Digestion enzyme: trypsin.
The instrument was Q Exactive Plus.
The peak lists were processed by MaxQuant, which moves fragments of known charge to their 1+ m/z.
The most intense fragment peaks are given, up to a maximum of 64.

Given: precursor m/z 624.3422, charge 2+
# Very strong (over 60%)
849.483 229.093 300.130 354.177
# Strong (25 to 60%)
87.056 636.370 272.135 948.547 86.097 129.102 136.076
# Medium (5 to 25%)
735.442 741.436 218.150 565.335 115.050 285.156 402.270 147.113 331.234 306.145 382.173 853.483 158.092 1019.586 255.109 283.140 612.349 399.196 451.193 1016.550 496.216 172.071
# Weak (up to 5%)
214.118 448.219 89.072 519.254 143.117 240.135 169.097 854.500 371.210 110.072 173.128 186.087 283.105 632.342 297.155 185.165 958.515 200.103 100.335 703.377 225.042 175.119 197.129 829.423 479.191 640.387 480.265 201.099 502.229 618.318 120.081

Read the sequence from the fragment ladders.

Precursor m/z = 624.3422, charge = 2+, neutral mass = 1246.670 Da.

y fragments, read from the C-terminus, starting with one water and one proton (19.018):
y1 147.113: +128.095 = K
y2 218.150: +71.037 = A
y3 331.234: +113.084 = L/I
y4 402.270: +71.036 = A
y5 565.335: +163.065 = Y
y6 636.370: +71.035 = A
y7 735.442: +99.072 = V
y8 849.483: +114.041 = N
y9 948.547: +99.064 = V
y10 1019.586: +71.039 = A
From: last y ion; to: whole peptide (MH+); difference: 228.09 = possibly D + L/I, or E + V, or M + P, or N + N (order not shown)

b series from the N-terminal end, starting value H+ (1.007):
b(n) 115.050: +114.043 = maybe N, or G + G
b(n) 229.093: +114.043 = N
b(n) 300.130: +71.037 = A
b(n) 399.196: +99.066 = V

Sequence with mass gaps: [114.043]NAVNVAYALAK. Read L as L or I.

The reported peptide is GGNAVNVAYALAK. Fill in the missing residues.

- GG: calculated 114.043, observed 114.043
The peptide's calculated mass is 1246.667 Da.

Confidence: very strong
Peak labels: 849.483 y8; 229.093 b3; 300.130 b4; 87.056 a2; 636.370 y6; 272.135 a4; 948.547 y9; 86.097 Imm-L/I; 129.102 y1-H2O; 136.076 Imm-Y; 735.442 y7; 218.150 y2; 565.335 y5; 115.050 b2; 285.156 NAV internal; 402.270 y4; 147.113 y1; 331.234 y3; 306.145 AYA internal; 382.173 b5-NH3; 158.092 NA-CO internal; 1019.586 y10; 399.196 b5; 496.216 b6-NH3; 172.071 GN internal; 214.118 VN internal; 448.219 NVAY internal; 186.087 NA internal; 283.105 b4-NH3; 201.099 a3